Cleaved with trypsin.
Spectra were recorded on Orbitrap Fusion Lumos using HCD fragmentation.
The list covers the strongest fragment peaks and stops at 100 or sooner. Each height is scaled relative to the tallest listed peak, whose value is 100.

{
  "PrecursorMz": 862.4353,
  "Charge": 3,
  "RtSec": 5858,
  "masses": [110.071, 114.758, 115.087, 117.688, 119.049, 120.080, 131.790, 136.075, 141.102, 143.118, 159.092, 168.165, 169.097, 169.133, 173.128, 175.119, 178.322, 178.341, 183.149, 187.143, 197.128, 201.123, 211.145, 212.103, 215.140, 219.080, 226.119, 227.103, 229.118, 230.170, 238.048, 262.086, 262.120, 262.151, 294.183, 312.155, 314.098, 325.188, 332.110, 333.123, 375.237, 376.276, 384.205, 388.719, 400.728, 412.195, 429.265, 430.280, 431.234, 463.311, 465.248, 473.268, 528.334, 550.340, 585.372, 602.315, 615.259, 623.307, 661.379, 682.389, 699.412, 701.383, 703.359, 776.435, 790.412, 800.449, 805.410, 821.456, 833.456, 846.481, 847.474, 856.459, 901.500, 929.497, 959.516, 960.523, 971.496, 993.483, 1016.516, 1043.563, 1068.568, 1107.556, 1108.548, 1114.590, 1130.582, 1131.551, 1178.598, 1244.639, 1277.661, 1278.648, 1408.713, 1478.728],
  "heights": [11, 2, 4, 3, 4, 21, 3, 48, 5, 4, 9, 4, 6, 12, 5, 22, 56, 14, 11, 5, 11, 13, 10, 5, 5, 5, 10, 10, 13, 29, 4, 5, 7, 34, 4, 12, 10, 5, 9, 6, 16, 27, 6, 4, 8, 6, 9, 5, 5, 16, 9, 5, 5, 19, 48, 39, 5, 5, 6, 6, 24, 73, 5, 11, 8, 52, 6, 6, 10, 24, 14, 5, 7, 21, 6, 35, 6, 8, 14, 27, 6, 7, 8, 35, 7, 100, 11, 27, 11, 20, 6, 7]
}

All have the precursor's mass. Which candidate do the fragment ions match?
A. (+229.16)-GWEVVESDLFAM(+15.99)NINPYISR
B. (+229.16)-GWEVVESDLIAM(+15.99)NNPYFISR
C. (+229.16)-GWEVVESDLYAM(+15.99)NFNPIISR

(+229.16)-GWEVVESDLYAM(+15.99)NFNPIISR, choice C. b and y ions matched: 11 for A, 11 for B and 18 for C.

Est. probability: 0.99
Assigned peaks:
b8: 1131.551
b4: 701.383
b5: 800.449
Y immonium: 136.075
y5: 585.372
b3: 602.315
y8: 960.523
y2: 262.151
cleaved tag: 230.170
y9-CH4SO: 1043.563
b9: 1244.639
y6: 699.412
y7: 846.481
y1: 175.119
b6: 929.497
F immonium: 120.080
y3: 375.237
b7: 1016.516
IS internal: 201.123
EV internal: 229.118
y10: 1178.598
PI-CO internal: 183.149
y11-CH4SO: 1277.661
ESD-H2O internal: 314.098
PI internal: 211.145
ESD internal: 332.110
W immonium: 159.092
y9: 1107.556
a6: 901.500
b11: 1478.728
NF internal: 262.120
AM(+15.99)N internal: 333.123
y6-NH3: 682.389
b2: 473.268
M(+15.99)N internal: 262.086
NP internal: 212.103
NPI internal: 325.188
IS-CO internal: 173.128
AM(+15.99) internal: 219.080